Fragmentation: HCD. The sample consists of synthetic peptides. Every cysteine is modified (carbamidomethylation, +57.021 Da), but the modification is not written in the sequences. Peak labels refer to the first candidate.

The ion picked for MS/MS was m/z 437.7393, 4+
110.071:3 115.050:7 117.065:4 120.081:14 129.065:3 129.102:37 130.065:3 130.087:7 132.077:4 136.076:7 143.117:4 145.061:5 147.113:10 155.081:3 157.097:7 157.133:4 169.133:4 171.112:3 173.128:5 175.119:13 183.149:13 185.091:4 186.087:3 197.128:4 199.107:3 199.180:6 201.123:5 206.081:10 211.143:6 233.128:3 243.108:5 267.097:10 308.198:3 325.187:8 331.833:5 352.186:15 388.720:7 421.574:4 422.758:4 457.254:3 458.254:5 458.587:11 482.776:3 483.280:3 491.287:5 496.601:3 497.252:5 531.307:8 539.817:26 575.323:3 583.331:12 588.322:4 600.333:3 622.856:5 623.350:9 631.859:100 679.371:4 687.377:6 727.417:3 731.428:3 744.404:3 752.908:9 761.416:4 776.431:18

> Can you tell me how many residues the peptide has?
16 residues long.

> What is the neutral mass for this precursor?
That works out to 1746.928 Da: (m/z − 1.00728) × 4.

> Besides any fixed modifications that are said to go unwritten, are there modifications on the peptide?
No.

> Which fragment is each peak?
175.119,y1 +R
575.323,y4 +ITW
731.428,y5 +R
422.758,y6^2 +I
491.287,y7^2 +H
539.817,y8^2 +P
583.331,y9^2 +S
631.859,y10^2 +P
421.574,y10^3
752.908,y13^2 +GGQ
145.061,b2 +SG
482.776,y7-17^2
531.307,y8-17^2
622.856,y10-18^2
623.350,y10-17^2
687.377,y11-17^2
744.404,y13-17^2
117.065,a2
115.050,int(GG)
129.102,int(GV-28)
157.097,int(GV)
185.091,int(PS)
186.087,int(GQ)
243.108,int(GGQ)
110.071,H immonium
483.280,y7-17^2 iso1

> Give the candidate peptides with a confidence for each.
SGVGGQPSPHIRITWR, probability 99%